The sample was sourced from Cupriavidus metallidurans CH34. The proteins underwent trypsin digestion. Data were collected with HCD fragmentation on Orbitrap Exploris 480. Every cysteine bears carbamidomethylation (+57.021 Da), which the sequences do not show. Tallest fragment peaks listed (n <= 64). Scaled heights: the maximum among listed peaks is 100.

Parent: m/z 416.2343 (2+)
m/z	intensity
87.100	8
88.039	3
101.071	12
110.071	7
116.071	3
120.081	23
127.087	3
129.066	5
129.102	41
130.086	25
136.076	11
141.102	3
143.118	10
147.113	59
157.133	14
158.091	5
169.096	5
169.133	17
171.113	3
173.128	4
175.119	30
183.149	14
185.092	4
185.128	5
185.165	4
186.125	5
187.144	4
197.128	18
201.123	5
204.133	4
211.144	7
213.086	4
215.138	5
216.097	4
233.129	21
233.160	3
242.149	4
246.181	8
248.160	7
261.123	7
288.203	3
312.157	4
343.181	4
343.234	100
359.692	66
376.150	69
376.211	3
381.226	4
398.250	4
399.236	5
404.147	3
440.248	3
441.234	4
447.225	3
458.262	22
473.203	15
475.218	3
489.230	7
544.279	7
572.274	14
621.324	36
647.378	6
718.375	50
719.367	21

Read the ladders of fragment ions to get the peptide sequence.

Precursor record: m/z 416.2343 | charge 2+ | neutral mass 830.454 Da.

y ions: C-terminus first, starting mass water plus a proton (19.018):
y1 147.113: +128.095 = K
y2 246.181: +99.068 = V
y3 343.234: +97.053 = P
y4 458.262: +115.028 = D
y5 621.324: +163.062 = Y
y6 718.375: +97.051 = P
Step from the final y ion to the whole peptide (MH+): 113.09 = L/I

b ions read from the N-terminal end; the starting point is a proton (1.007):
b2 211.144: +210.137 = maybe L/I + P; order not shown
b4 489.230: +278.086 = maybe D + Y, or M + M(+15.99); order not shown
Interval from the last b ion to the full peptide (MH+ less H2O): 324.22 = an unassigned stretch

The matched peptide is LPYDPVK, calculated mass 830.454 Da. Caveat: nothing in these steps tells L from I.

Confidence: confident, 99%
Ion assignments: {"147.113": "y1", "246.181": "y2", "343.234": "y3", "458.262": "y4", "621.324": "y5", "718.375": "y6", "359.692": "y6++", "211.144": "b2", "489.230": "b4", "129.102": "y1-H2O", "130.086": "y1-NH3", "440.248": "y4-H2O", "441.234": "y4-NH3", "183.149": "a2", "169.133": "int PV-CO", "185.092": "int DP-CO", "197.128": "int PV", "213.086": "int DP", "233.129": "int PY-CO", "261.123": "int PY", "312.157": "int DPV", "376.150": "int PYD", "473.203": "int PYDP", "475.218": "int YDPV", "572.274": "int PYDPV", "88.039": "immonium D", "136.076": "immonium Y"}